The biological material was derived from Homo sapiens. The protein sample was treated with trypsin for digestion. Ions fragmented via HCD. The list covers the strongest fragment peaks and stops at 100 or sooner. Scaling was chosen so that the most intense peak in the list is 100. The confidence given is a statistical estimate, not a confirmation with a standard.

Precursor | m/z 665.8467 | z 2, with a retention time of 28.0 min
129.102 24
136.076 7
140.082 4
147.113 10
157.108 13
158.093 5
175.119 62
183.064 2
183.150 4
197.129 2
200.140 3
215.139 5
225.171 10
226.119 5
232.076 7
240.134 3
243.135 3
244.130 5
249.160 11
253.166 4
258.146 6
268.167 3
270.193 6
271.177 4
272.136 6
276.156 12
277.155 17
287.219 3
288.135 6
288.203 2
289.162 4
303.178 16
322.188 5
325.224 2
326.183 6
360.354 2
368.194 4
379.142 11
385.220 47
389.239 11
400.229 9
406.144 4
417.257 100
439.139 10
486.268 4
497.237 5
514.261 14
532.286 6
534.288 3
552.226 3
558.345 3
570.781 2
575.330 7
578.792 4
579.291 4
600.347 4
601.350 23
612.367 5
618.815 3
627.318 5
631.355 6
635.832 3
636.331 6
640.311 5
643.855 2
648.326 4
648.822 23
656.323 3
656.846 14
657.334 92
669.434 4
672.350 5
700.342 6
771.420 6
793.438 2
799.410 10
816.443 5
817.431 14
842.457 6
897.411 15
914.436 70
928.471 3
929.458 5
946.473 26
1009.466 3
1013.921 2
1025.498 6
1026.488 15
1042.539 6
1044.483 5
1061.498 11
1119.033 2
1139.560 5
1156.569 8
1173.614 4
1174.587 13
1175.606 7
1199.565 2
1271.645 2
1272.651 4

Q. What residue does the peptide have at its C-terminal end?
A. It is arginine (R).

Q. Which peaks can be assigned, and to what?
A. 175.119 y1 +R, 289.162 y2 +N, 417.257 y3 +K, 532.286 y4 +D, 631.355 y5 +V, 817.431 y6 +W, 946.473 y7 +E, 1061.498 y8 +D, 1174.587 y9 +L, 270.193 b2 +RL, 385.220 b3 +D, 514.261 b4 +E, 700.342 b5 +W, 799.410 b6 +V, 914.436 b7 +D, 1042.539 b8 +K, 1156.569 b9 +N, 578.792 b9++, 157.108 y1-H2O, 158.093 y1-NH3, 272.136 y2-NH3, 400.229 y3-NH3, 928.471 y7-H2O, 1044.483 y8-NH3, 253.166 b2-NH3, 368.194 b3-NH3, 497.237 b4-NH3, 897.411 b7-NH3, 1025.498 b8-NH3, 486.268 a4, 672.350 a5, 771.420 a6, 656.846 parent-H2O++, 657.334 parent-NH3++, 244.130 int. DK, 579.291 b9++ 13C

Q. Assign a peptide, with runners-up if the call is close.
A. {"RLDEWVDKNR": "very strong"}